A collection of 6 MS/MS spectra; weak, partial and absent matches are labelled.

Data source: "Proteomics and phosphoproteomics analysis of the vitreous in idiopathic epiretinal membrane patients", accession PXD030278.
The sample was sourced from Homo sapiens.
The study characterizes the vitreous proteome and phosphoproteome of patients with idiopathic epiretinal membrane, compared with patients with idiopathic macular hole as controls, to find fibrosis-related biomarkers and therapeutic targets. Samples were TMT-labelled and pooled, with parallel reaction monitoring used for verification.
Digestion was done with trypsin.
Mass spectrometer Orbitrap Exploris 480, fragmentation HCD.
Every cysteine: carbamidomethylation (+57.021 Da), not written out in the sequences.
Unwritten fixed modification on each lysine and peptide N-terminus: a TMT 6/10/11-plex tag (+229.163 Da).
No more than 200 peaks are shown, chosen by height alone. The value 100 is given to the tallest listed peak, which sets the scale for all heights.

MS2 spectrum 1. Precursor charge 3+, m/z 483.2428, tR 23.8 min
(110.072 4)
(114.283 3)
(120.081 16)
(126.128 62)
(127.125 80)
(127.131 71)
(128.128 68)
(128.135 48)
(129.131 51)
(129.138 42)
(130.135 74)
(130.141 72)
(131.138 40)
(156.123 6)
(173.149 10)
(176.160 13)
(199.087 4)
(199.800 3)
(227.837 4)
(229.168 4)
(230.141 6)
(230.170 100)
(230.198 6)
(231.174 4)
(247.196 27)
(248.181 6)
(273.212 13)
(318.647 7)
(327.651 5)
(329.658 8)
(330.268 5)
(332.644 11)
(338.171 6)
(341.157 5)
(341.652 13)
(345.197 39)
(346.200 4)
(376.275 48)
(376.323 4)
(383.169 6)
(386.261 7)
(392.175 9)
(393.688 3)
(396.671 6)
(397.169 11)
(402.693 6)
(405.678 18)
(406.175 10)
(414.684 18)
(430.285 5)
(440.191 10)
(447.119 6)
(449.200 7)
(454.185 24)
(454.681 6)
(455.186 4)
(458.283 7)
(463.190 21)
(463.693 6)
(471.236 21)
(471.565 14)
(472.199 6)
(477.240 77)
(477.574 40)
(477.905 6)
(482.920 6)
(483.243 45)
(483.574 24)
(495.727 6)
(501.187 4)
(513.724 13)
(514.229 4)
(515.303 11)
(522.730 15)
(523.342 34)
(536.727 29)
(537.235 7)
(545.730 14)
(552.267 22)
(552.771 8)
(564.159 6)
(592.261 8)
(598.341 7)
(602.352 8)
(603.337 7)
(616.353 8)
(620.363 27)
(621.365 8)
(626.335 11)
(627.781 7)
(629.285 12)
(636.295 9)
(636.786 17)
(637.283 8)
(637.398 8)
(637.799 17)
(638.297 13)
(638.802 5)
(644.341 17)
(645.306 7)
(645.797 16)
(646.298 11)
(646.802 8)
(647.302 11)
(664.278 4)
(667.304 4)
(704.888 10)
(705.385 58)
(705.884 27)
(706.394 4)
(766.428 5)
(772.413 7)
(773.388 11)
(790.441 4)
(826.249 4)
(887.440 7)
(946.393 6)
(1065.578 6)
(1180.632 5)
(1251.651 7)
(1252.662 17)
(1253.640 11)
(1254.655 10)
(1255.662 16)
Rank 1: DLGEENFK with a calcium ion in place of two protons (+37.947 Da); the site is not settled [0.90]
From protein: Albumin (ALB, P02768) | Protein's organism: Homo sapiens
Annotation: 376.275 is y1 +K, 523.342 is y2 +F, 637.398 is y3 +N, 402.693 is y4^2 +E[Cation:Ca], 495.727 is y6^2 +GE, 552.267 is y7^2 +L, 345.197 is b1 +D, 458.283 is b2 +L, 515.303 is b3 +G, 644.341 is b4 +E, 620.363 is y3-17, 393.688 is y4-18^2, 626.335 is b4-18, 430.285 is a2, 616.353 is a4, 477.240 is precursor-18^3, 483.243 is precursor^3, 120.081 is Imm-F, 230.170 is intact tag, 126.128 is tag reporter, 127.125 is tag reporter, 127.131 is tag reporter, 128.128 is tag reporter, 128.135 is tag reporter, 129.131 is tag reporter, 129.138 is tag reporter, 130.135 is tag reporter, 130.141 is tag reporter, 131.138 is tag reporter, 231.174 is intact tag iso1, 346.200 is b1 iso1, 477.574 is precursor-18^3 iso1, 477.905 is precursor-18^3 iso2, 483.574 is precursor^3 iso1, 552.771 is y7^2 iso1, 621.365 is y3-17 iso1

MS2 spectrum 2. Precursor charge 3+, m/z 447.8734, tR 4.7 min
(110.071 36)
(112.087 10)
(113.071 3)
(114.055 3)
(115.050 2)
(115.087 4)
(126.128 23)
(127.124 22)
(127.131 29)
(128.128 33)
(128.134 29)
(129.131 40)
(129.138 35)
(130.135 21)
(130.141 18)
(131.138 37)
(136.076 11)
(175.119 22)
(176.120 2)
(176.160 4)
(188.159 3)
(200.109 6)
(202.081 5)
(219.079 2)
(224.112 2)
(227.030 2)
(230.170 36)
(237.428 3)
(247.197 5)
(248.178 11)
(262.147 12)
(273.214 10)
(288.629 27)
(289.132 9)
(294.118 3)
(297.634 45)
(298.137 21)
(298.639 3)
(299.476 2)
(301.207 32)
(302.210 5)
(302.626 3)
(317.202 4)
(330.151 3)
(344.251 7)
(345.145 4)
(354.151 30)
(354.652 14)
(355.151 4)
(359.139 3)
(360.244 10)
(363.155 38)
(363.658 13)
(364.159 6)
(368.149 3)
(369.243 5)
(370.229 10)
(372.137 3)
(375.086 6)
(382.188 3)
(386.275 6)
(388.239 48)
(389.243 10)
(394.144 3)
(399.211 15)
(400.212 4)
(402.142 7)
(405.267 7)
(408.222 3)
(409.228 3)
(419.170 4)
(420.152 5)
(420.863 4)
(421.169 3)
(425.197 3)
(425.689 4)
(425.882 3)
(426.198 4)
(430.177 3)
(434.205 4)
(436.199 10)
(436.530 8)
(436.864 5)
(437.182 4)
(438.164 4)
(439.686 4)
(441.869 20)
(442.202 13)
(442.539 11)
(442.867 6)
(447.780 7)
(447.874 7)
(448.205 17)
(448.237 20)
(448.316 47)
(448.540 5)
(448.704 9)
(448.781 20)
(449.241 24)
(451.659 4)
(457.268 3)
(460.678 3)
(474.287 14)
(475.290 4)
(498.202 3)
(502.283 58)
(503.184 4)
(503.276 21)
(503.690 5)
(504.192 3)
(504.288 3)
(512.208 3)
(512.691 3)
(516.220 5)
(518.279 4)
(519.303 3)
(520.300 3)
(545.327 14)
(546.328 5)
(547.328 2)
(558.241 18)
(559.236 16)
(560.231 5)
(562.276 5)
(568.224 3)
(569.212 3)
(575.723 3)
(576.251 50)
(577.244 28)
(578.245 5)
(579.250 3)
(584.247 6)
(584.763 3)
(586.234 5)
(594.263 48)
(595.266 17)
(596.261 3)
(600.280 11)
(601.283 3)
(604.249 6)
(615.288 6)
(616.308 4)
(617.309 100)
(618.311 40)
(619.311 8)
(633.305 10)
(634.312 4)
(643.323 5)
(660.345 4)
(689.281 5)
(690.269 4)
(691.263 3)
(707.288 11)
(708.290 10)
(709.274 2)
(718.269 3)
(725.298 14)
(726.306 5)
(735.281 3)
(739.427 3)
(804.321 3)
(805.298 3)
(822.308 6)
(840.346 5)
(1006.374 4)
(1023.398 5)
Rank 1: ASNDM[Dioxidation]YHSR [0.25]
Annotation: 175.119 is y1 +R, 262.147 is y2 +S, 399.211 is y3 +H, 200.109 is y3^2, 562.276 is y4 +Y, 725.298 is y5 +M[Dioxidation], 363.155 is y5^2, 301.207 is b1 +A, 388.239 is b2 +S, 502.283 is b3 +N, 617.309 is b4 +D, 584.247 is b8^2, 707.288 is y5-18, 354.151 is y5-18^2, 1023.398 is y8-18, 512.691 is y8-17^2, 370.229 is b2-18, 600.280 is b4-17, 273.214 is a1, 360.244 is a2, 474.287 is a3, 441.869 is precursor-18^3, 447.874 is precursor^3, 202.081 is int(SN), 110.071 is Imm-H, 112.087 is Imm-R-17, 136.076 is Imm-Y, 230.170 is intact tag, 126.128 is tag reporter, 127.124 is tag reporter, 127.131 is tag reporter, 128.128 is tag reporter, 128.134 is tag reporter, 129.131 is tag reporter, 129.138 is tag reporter, 130.135 is tag reporter, 130.141 is tag reporter, 131.138 is tag reporter, 176.120 is y1 iso1, 302.210 is b1 iso1, 354.652 is y5-18^2 iso1, 355.151 is y5-18^2 iso2, 363.658 is y5^2 iso1, 364.159 is y5^2 iso2, 389.243 is b2 iso1, 400.212 is y3 iso1, 442.202 is precursor-18^3 iso1, 442.539 is precursor-18^3 iso2, 475.290 is a3 iso1, 601.283 is b4-17 iso1, 618.311 is b4 iso1, 619.311 is b4 iso2, 708.290 is y5-18 iso1, 726.306 is y5 iso1

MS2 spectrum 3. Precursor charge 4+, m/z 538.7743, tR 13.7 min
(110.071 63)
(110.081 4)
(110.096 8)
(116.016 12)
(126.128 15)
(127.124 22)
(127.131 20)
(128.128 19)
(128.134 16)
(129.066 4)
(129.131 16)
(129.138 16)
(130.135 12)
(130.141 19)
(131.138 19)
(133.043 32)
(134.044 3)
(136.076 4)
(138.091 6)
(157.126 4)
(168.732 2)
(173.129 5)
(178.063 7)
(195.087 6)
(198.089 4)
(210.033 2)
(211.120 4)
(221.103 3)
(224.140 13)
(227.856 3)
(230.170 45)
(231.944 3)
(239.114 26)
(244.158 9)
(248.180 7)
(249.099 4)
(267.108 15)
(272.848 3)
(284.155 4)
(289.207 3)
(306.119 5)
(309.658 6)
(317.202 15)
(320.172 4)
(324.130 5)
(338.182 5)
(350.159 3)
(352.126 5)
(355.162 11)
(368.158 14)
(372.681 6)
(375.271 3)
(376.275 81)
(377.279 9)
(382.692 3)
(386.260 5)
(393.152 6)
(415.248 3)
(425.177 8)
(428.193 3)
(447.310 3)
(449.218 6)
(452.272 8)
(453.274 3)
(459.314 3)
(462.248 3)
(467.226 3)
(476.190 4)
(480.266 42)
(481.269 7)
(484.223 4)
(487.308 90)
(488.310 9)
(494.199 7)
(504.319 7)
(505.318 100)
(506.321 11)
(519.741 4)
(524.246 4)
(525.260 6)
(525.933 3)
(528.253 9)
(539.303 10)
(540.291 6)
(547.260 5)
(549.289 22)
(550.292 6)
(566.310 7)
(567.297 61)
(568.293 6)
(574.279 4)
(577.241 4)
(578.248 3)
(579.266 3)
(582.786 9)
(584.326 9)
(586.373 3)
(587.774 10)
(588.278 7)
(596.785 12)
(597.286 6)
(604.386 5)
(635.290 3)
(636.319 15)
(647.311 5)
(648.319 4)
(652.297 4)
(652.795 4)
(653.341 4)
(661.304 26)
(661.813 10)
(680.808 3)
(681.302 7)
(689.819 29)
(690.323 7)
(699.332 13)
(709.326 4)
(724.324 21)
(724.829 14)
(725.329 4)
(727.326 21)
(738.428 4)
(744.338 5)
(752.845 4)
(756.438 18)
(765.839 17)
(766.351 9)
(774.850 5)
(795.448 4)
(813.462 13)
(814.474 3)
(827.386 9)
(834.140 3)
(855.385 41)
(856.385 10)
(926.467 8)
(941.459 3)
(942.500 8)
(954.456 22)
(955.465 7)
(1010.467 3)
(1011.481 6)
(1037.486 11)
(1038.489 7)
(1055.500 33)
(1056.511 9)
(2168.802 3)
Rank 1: SYSCQVTHEGS[Dehydrated]TVEK [0.65]; or SYSCQVTHEGST[Dehydrated]VEK [0.15]; or SYSCQVTHE[Dehydrated]GSTVEK [0.05]
The doubt is over which residue is modified.
Annotation (first sequence): 376.275 is y1 +K, 505.318 is y2 +E, 604.386 is y3 +V, 549.289 is y8^2, 317.202 is b1 +S, 480.266 is b2 +Y, 567.297 is b3 +S, 727.326 is b4 +C, 855.385 is b5 +Q, 954.456 is b6 +V, 1055.500 is b7 +T, 596.785 is b8^2 +H, 661.304 is b9^2 +E, 689.819 is b10^2 +G, 724.324 is b11^2 +S[Dehydrated], 774.850 is b12^2 +T, 487.308 is y2-18, 244.158 is y2-18^2, 586.373 is y3-18, 756.438 is y5-18, 813.462 is y6-18, 942.500 is y7-18, 1037.486 is b7-18, 587.774 is b8-18^2, 652.297 is b9-18^2, 652.795 is b9-17^2, 680.808 is b10-18^2, 681.302 is b10-17^2, 765.839 is b12-18^2, 289.207 is a1, 452.272 is a2, 699.332 is a4, 827.386 is a5, 211.120 is int(TH-28), 221.103 is int(TH-18), 239.114 is int(TH), 249.099 is int(HE-18), 267.108 is int(HE), 306.119 is int(HEG-18), 320.172 is int(VTH-18), 324.130 is int(HEG), 338.182 is int(VTH), 368.158 is int(THE), 393.152 is int(HEGS[Dehydrated]), 425.177 is int(THEG), 467.226 is int(VTHE), 110.071 is Imm-H, 133.043 is Imm-C(cam), 136.076 is Imm-Y, 230.170 is intact tag, 126.128 is tag reporter, 127.124 is tag reporter, 127.131 is tag reporter, 128.128 is tag reporter, 128.134 is tag reporter, 129.131 is tag reporter, 129.138 is tag reporter, 130.135 is tag reporter, 130.141 is tag reporter, 131.138 is tag reporter, 134.044 is Imm-C(cam) iso1, 377.279 is y1 iso1, 453.274 is a2 iso1, 481.269 is b2 iso1, 488.310 is y2-18 iso1, 506.321 is y2 iso1, 588.278 is b8-18^2 iso1, 597.286 is b8^2 iso1, 690.323 is b10^2 iso1, 724.829 is b11^2 iso1, 725.329 is b11^2 iso2, 856.385 is b5 iso1, 955.465 is b6 iso1, 1038.489 is b7-18 iso1, 1056.511 is b7 iso1

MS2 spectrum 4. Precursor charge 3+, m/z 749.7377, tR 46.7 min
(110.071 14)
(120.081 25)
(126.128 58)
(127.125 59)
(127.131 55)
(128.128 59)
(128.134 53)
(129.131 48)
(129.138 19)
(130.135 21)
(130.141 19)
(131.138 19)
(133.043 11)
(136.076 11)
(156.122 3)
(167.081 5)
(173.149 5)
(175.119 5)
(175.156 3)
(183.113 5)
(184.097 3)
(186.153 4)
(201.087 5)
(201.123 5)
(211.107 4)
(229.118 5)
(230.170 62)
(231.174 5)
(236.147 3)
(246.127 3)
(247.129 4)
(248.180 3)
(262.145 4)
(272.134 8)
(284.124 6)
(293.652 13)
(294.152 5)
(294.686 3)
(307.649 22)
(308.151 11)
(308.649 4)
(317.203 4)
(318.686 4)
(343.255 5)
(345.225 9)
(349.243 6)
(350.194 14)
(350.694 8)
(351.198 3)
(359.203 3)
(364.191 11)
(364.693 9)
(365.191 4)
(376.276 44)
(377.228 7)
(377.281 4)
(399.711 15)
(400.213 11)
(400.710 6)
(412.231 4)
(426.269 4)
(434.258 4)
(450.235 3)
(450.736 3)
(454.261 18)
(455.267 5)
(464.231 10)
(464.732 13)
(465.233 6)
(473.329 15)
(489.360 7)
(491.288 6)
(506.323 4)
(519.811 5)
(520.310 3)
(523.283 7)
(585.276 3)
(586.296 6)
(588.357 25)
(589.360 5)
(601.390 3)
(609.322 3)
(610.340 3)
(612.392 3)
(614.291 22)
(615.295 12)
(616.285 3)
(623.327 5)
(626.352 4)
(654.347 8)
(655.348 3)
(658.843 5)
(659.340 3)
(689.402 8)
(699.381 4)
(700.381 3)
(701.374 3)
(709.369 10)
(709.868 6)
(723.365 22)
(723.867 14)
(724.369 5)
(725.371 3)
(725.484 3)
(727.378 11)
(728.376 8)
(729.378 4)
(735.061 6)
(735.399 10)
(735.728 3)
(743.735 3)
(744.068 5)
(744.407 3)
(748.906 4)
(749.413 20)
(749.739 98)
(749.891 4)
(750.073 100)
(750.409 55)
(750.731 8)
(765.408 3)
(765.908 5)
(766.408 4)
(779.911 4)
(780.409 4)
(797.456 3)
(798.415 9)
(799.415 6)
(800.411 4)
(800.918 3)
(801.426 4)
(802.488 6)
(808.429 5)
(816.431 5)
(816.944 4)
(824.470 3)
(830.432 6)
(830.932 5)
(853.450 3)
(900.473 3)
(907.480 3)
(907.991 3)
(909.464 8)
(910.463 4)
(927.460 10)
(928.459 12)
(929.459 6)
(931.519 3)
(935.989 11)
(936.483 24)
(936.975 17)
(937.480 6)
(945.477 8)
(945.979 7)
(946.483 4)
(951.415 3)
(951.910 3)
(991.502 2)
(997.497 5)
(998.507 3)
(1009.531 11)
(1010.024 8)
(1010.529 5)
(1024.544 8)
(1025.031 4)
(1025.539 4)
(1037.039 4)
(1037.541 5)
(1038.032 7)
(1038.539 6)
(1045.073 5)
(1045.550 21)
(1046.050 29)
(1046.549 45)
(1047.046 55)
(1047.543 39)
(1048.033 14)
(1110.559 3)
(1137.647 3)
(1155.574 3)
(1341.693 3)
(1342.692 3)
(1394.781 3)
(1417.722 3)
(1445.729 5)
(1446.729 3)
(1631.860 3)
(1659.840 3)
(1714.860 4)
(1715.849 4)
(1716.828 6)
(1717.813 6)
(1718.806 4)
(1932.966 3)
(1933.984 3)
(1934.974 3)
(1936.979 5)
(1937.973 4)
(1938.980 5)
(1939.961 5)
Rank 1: FGGYAQSGLLAEITPDK, carrying a sodium ion in place of a proton (+21.982 Da) at an undetermined site [0.90]
From protein: Maltose/maltodextrin-binding periplasmic protein (malE, P0AEX9) | Protein's organism: Escherichia coli
Annotation: 376.276 is y1 +K, 588.357 is y3 +PD, 294.686 is y3^2, 689.402 is y4 +T, 802.488 is y5 +I, 1024.544 is y7 +AE[Cation:Na], 1137.647 is y8 +L, 1394.781 is y11 +SGL, 907.480 is y15^2, 935.989 is y16^2 +G, 434.258 is b2 +FG, 491.288 is b3 +G, 654.347 is b4 +Y, 853.450 is b6 +AQ, 997.497 is b8 +SG, 1445.729 is b12, 1659.840 is b14 +IT, 936.483 is y6-17, 349.243 is a1, 626.352 is a4, 1631.860 is a14, 743.735 is precursor-18^3, 749.739 is precursor^3, 120.081 is Imm-F, 136.076 is Imm-Y, 230.170 is intact tag, 126.128 is tag reporter, 127.125 is tag reporter, 127.131 is tag reporter, 128.128 is tag reporter, 128.134 is tag reporter, 129.131 is tag reporter, 129.138 is tag reporter, 130.135 is tag reporter, 130.141 is tag reporter, 131.138 is tag reporter, 231.174 is intact tag iso1, 377.281 is y1 iso1, 589.360 is y3 iso1, 655.348 is b4 iso1, 744.068 is precursor-18^3 iso1, 744.407 is precursor-18^3 iso2, 750.073 is precursor^3 iso1, 750.409 is precursor^3 iso2, 937.480 is y6-17 iso1, 998.507 is b8 iso1, 1025.539 is y7 iso1, 1446.729 is b12 iso1

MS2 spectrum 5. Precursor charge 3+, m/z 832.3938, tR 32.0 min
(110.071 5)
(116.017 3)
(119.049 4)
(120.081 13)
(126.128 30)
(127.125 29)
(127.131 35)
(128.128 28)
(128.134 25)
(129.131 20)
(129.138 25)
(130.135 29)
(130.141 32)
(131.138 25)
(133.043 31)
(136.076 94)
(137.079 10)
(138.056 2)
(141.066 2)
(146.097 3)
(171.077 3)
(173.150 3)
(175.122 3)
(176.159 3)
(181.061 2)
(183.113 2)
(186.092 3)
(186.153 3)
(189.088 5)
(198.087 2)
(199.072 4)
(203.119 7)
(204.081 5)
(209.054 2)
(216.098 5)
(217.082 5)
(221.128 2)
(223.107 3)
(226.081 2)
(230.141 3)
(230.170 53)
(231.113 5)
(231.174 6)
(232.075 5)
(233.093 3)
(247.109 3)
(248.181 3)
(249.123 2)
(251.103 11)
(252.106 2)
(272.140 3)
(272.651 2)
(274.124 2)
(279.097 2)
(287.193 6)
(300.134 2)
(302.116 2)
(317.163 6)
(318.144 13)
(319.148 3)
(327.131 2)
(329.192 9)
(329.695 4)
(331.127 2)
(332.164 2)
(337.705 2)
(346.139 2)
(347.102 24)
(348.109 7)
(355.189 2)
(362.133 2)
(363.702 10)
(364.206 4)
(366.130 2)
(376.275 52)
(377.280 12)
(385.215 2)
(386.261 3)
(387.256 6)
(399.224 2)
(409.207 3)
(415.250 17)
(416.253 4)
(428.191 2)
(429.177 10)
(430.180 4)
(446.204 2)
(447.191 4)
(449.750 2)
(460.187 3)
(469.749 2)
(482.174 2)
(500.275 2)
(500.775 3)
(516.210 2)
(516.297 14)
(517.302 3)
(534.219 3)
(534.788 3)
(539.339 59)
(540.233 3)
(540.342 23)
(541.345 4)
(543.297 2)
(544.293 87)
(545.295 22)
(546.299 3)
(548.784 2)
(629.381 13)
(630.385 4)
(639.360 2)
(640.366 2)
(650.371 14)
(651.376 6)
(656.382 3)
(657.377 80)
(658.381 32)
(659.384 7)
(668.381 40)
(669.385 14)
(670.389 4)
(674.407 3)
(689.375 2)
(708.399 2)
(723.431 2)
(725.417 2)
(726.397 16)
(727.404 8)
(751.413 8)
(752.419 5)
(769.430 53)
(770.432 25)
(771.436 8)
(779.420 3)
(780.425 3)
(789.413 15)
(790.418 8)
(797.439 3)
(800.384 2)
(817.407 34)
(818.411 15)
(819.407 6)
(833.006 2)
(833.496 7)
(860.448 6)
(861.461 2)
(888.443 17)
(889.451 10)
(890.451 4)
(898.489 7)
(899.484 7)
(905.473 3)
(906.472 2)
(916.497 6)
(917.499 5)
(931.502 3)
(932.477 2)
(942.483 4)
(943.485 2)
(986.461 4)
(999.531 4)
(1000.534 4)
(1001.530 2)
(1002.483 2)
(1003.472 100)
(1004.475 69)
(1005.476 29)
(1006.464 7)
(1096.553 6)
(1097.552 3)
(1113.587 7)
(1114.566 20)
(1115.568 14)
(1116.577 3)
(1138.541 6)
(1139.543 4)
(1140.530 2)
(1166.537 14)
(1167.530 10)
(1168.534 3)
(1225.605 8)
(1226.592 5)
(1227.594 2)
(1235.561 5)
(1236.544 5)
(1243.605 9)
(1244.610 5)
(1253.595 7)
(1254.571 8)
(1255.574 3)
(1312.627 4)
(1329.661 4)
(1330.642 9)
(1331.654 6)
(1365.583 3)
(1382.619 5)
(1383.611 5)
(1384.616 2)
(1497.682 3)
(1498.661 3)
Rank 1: GQELCADYSENT[Dehydrated]FTEYK [0.90]
Modifications: dehydration on T12 | Chemical formula: C104[13C]8H165N23[15N]2O37S | Intensity explained: 81% | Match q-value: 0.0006
Annotation: 376.275 is y1 +K, 539.339 is y2 +Y, 668.381 is y3 +E, 769.430 is y4 +T, 385.215 is y4^2, 916.497 is y5 +F, 999.531 is y6 +T[Dehydrated], 500.275 is y6^2, 1113.587 is y7 +N, 1329.661 is y9 +SE, 287.193 is b1 +G, 415.250 is b2 +Q, 544.293 is b3 +E, 657.377 is b4 +L, 817.407 is b5 +C, 888.443 is b6 +A, 1003.472 is b7 +D, 1166.537 is b8 +Y, 1382.619 is b10 +SE, 650.371 is y3-18, 751.413 is y4-18, 898.489 is y5-18, 449.750 is y5-18^2, 1096.553 is y7-17, 548.784 is y7-17^2, 1225.605 is y8-17, 1312.627 is y9-17, 639.360 is b4-18, 800.384 is b5-17, 1235.561 is b9-18, 1236.544 is b9-17, 1365.583 is b10-17, 387.256 is a2, 516.297 is a3, 629.381 is a4, 789.413 is a5, 860.448 is a6, 1138.541 is a8, 189.088 is int(SE-28), 198.087 is int(NT[Dehydrated]), 199.072 is int(SE-18), 203.119 is int(T[Dehydrated]F-28), 204.081 is int(CA-28), 217.082 is int(SE), 221.128 is int(FT-28), 223.107 is int(YS-28), 231.113 is int(T[Dehydrated]F), 232.075 is int(CA), 233.093 is int(YS-18), 249.123 is int(FT), 251.103 is int(YS), 274.124 is int(LC), 279.097 is int(DY), 327.131 is int(ENT[Dehydrated]), 331.127 is int(SEN), 347.102 is int(CAD), 366.130 is int(DYS), 446.204 is int(NT[Dehydrated]FT), 460.187 is int(LCAD), 120.081 is Imm-F, 133.043 is Imm-C(cam), 136.076 is Imm-Y, 230.170 is intact tag, 126.128 is tag reporter, 127.125 is tag reporter, 127.131 is tag reporter, 128.128 is tag reporter, 128.134 is tag reporter, 129.131 is tag reporter, 129.138 is tag reporter, 130.135 is tag reporter, 130.141 is tag reporter, 131.138 is tag reporter, 137.079 is Imm-Y iso1, 231.174 is intact tag iso1, 252.106 is int(YS) iso1, 377.280 is y1 iso1, 416.253 is b2 iso1, 517.302 is a3 iso1, 540.342 is y2 iso1, 541.345 is y2 iso2, 545.295 is b3 iso1, 546.299 is b3 iso2, 630.385 is a4 iso1, 651.376 is y3-18 iso1, 658.381 is b4 iso1, 659.384 is b4 iso2, 669.385 is y3 iso1, 670.389 is y3 iso2, 752.419 is y4-18 iso1, 770.432 is y4 iso1, 771.436 is y4 iso2, 790.418 is a5 iso1, 818.411 is b5 iso1, 819.407 is b5 iso2, 889.451 is b6 iso1, 890.451 is b6 iso2, 899.484 is y5-18 iso1, 917.499 is y5 iso1, 1000.534 is y6 iso1, 1001.530 is y6 iso2, 1004.475 is b7 iso1, 1005.476 is b7 iso2, 1097.552 is y7-17 iso1, 1139.543 is a8 iso1, 1383.611 is b10 iso1, 1384.616 is b10 iso2

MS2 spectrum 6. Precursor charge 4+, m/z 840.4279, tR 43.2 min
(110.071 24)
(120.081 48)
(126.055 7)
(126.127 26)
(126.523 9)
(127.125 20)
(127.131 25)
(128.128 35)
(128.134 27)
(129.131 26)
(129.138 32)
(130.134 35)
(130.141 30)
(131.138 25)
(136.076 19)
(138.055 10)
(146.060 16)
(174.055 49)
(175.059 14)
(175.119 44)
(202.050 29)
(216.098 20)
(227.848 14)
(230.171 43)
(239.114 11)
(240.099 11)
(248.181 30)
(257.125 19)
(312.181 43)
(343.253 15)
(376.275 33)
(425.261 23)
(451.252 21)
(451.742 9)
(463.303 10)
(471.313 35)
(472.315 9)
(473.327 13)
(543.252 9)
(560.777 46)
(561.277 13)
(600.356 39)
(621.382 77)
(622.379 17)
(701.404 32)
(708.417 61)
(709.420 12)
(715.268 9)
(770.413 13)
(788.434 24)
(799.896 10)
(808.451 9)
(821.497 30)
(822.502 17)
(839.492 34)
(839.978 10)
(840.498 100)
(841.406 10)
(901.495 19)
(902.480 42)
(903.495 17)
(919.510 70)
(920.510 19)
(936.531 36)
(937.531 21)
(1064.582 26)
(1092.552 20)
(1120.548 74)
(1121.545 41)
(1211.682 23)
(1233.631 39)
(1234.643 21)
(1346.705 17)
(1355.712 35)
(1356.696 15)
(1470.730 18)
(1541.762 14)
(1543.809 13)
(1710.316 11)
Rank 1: LQETSNW[Dioxidation]LLSQQQADGSFQDLSPVIHR [0.90]
Modifications: dioxidation on W7 | Chemical formula: C143[13C]4H229N40[15N]O49 | Intensity explained: 68% | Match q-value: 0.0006 | From protein: Complement C4-B (C4B, P0C0L5) | Protein's organism: Homo sapiens
Annotation: 175.119 is y1 +R, 312.181 is y2 +H, 425.261 is y3 +I, 621.382 is y5 +PV, 708.417 is y6 +S, 821.497 is y7 +L, 936.531 is y8 +D, 1064.582 is y9 +Q, 1355.712 is y12 +GSF, 1470.730 is y13 +D, 1541.762 is y14 +A, 343.253 is b1 +L, 471.313 is b2 +Q, 600.356 is b3 +E, 701.404 is b4 +T, 788.434 is b5 +S, 902.480 is b6 +N, 1120.548 is b7 +W[Dioxidation], 1233.631 is b8 +L, 1346.705 is b9 +L, 919.510 is y8-17, 1543.809 is b11-18, 1092.552 is a7, 216.098 is int(SQ), 257.125 is int(QQ), 110.071 is Imm-H, 120.081 is Imm-F, 230.171 is intact tag, 126.127 is tag reporter, 127.125 is tag reporter, 127.131 is tag reporter, 128.128 is tag reporter, 128.134 is tag reporter, 129.131 is tag reporter, 129.138 is tag reporter, 130.134 is tag reporter, 130.141 is tag reporter, 131.138 is tag reporter, 472.315 is b2 iso1, 709.420 is y6 iso1, 822.502 is y7 iso1, 920.510 is y8-17 iso1, 937.531 is y8 iso1, 1121.545 is b7 iso1, 1234.643 is b8 iso1